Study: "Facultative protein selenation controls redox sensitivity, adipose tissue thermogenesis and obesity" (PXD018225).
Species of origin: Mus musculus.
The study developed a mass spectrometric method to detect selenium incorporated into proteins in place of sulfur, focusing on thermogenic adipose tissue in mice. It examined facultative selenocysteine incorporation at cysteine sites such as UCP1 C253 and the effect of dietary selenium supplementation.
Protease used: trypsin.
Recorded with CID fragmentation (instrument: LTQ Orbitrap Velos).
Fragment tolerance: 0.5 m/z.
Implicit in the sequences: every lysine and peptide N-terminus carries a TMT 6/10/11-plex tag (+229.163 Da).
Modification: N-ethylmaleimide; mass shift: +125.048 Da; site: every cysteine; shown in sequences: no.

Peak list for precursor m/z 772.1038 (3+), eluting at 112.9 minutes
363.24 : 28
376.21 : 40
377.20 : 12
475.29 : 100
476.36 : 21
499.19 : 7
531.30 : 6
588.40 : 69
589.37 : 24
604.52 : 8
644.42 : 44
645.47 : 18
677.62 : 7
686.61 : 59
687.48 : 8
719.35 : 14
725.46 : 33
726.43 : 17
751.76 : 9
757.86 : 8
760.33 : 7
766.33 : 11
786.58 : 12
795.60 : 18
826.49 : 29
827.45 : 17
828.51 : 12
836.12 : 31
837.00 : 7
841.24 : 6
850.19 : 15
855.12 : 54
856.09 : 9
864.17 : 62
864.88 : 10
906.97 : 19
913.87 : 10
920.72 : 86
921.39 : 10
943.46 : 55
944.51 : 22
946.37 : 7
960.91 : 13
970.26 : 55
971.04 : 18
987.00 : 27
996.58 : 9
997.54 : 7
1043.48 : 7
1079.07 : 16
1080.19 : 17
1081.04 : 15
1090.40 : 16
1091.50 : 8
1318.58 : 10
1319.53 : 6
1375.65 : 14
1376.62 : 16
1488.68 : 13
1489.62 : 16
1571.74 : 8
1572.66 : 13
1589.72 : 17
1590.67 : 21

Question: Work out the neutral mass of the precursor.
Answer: It is 2313.290 Da, since (m/z − 1.00728) × 3 gives that value.

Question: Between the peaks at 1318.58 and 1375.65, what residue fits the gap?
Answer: The separation is 57.07, consistent with glycine (G) at residue mass 57.02.

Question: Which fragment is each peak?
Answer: 376.21 (y1); 475.29 (y2); 588.40 (y3); 725.46 (y4); 363.24 (y4++); 826.49 (y5); 996.58 (y7); 686.61 (y9++); 836.12 (y12++); 987.00 (y15++); 531.30 (b3); 644.42 (b4); 943.46 (b7); 1090.40 (b8); 1318.58 (b9); 1375.65 (b10); 1488.68 (b11); 1589.72 (b12); 795.60 (b12++); 864.17 (b13++); 920.72 (b14++); 970.26 (b15++); 1571.74 (b12-H2O); 786.58 (b12-H2O++); 855.12 (b13-H2O++); 960.91 (b15-H2O++); 766.33 (precursor-H2O+++); 377.20 (y1 iso1); 476.36 (y2 iso1); 589.37 (y3 iso1); 645.47 (b4 iso1); 726.43 (y4 iso1); 827.45 (y5 iso1); 944.51 (b7 iso1); 997.54 (y7 iso1); 1091.50 (b8 iso1); 1319.53 (b9 iso1); 1590.67 (b12 iso1)

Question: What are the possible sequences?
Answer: LSTLPSDFCGLTHLVK
Probability: 0.99

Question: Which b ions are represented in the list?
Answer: b3, b4, b7, b8, b9, b10, b11, b12, b13, b14 and b15.